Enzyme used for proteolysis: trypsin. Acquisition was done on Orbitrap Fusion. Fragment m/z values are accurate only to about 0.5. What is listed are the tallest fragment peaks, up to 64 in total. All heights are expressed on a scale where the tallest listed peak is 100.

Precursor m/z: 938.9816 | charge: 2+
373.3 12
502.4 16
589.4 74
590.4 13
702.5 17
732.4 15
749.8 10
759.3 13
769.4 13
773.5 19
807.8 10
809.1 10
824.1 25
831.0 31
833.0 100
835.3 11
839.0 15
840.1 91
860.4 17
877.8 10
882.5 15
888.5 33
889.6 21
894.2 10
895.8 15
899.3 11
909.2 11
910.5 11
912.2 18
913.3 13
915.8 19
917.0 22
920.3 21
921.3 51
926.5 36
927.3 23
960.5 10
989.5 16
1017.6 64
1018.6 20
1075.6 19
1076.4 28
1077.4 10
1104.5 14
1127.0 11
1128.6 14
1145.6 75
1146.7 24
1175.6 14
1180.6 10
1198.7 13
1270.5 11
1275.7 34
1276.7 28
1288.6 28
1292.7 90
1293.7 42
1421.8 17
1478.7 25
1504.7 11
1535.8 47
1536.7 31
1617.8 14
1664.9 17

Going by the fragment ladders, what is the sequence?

The precursor is at m/z 938.9816, its charge is 2+, and its neutral mass is 1875.949 Da.

y ions, from the C-terminus, starting at water plus a proton (19.018):
y 373.3: +354.3 = a gap of unknown composition
y 502.4: +129.1 = E
y 589.4: +87.0 = S
y 702.5: +113.1 = L/I
y 773.5: +71.0 = A
y 888.5: +115.0 = D
y 1017.6: +129.1 = E
y 1145.6: +128.0 = K/Q
y 1292.7: +147.1 = F
y 1421.8: +129.1 = E
y 1478.7: +56.9 = G
y 1535.8: +57.1 = G
y 1664.9: +129.1 = E
Spacing between the final y ion and MH+: 212.1 = a gap that fits D + P, or L/I + V (order open)

With a proton (1.007) as the starting point, the b ladder from the N-terminus reads:
b 732.4: +731.4 = a gap of unknown composition
b 860.4: +128.0 = K/Q
b 989.5: +129.1 = E
b 1104.5: +115.0 = D
b 1175.6: +71.1 = A
b 1288.6: +113.0 = L/I
b 1504.7: +216.1 = a gap that fits D + T, or E + S (order open)
b 1617.8: +113.1 = L/I
Subtract the last b ion from the whole peptide (MH+, less water): 241.1 = a gap that fits K/Q + L/I (order open)

These steps get as far as [212.1]EGGEF(K/Q)EDALSEL[241.1], leaving the gaps open. Any L could be I.

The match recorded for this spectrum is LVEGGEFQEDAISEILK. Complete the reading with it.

212.1 Da is LV, whose residues add up to 212.152.
241.1 Da is LK, whose residues add up to 241.179.
The whole peptide comes to 1875.947 Da, against 1875.949 measured.

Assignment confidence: 99%
Fragment annotation: 373.3: y3 | 502.4: y4 | 589.4: y5 | 590.4: y5 isotope | 702.5: y6 | 732.4: b7 | 773.5: y7 | 824.1: y15-18^2 | 833.0: y15^2 | 860.4: b8 | 882.5: y16^2 | 888.5: y8 | 889.6: y8 isotope | 989.5: b9 | 1017.6: y9 | 1018.6: y9 isotope | 1104.5: b10 | 1128.6: y10-17 | 1145.6: y10 | 1146.7: y10 isotope | 1175.6: b11 | 1270.5: b12-18 | 1275.7: y11-17 | 1276.7: y11-17 isotope | 1288.6: b12 | 1292.7: y11 | 1293.7: y11 isotope | 1421.8: y12 | 1478.7: y13 | 1504.7: b14 | 1535.8: y14 | 1536.7: y14 isotope | 1617.8: b15 | 1664.9: y15